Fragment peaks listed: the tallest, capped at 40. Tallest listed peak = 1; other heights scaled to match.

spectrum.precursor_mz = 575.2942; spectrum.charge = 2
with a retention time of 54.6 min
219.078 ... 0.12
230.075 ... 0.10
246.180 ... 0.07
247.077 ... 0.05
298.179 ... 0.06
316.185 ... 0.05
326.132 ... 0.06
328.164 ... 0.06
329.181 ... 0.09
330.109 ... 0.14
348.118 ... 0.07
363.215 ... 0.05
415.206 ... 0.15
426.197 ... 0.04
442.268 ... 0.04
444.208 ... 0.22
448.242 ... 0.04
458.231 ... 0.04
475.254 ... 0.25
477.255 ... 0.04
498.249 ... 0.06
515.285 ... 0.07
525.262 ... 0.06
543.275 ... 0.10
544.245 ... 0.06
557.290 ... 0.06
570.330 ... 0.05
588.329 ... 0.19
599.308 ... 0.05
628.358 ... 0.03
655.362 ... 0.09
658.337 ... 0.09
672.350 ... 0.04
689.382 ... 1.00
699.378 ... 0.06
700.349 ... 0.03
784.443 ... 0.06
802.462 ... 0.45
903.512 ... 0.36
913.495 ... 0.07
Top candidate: DMTITLNDVK
Assignment confidence: very strong, 99%
Modifications: none; Elemental formula: C48H84N12O18S; Calculated monoisotopic mass: 1148.5747 Da; Mass error: -0.8 ppm; Share of listed intensity explained: 72%; Backbone bonds with an ion: 6 of 9; Source protein: Plasma protease C1 inhibitor (LOC106602690, A0A1S3RGH0); Residues the ladder does not order: D1-M2, N7-D8, V9-K10
Identified fragments:
219.078  a2
230.075  internal ND
246.180  y2
247.077  b2
316.185  internal TIT
329.181  internal TLN
330.109  b3-H2O
348.118  b3
444.208  internal TLND
458.231  y4-NH3
475.254  y4
544.245  b5-H2O
570.330  y5-H2O
588.329  y5
672.350  y6-NH3
689.382  y6
784.443  y7-H2O
802.462  y7
903.512  y8

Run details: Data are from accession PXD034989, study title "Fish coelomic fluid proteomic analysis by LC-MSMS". Cleaved with trypsin. The data come from timsTOF Pro.